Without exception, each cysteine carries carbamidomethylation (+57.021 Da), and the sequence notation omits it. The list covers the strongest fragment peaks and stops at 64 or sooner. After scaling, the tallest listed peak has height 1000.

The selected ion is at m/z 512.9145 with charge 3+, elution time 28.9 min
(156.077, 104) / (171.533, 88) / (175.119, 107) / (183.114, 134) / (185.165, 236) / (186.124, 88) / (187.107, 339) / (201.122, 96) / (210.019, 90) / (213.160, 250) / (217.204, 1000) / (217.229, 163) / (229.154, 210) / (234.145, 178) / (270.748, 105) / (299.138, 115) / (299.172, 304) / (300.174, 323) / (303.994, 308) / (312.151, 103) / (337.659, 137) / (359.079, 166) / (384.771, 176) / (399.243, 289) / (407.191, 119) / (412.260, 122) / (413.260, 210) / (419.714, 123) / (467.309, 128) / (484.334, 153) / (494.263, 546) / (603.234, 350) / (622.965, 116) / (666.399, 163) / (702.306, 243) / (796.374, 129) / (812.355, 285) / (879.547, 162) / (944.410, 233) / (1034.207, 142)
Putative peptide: DSRDEVQNVPYSK (0.90)
Modified residues: none | Theoretical neutral mass: 1535.7216 Da | Mass error: +0.0 ppm | Bonds covered: 5 of 12 | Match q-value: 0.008 | Measured neutral mass: 1535.722 Da | Order not fixed by the main ion series: D1-E5, Q7-N8, P10-Y11, S12-K13
Fragment assignments: 494.263 [y4], 603.234 [b5], 812.355 [b7-18], 702.306 [b6], 944.410 [b8], 234.145 [y2]

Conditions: Sample organism: Danio rerio. The sample: material: photoreceptor outer segments (retina); genotype: wild type sibling; time: adult, 5 months; extract: sucrose gradient enriched outer segments. The peptides come from proteins digested with trypsin. Fragment spectra were generated by HCD and measured on Q Exactive HF.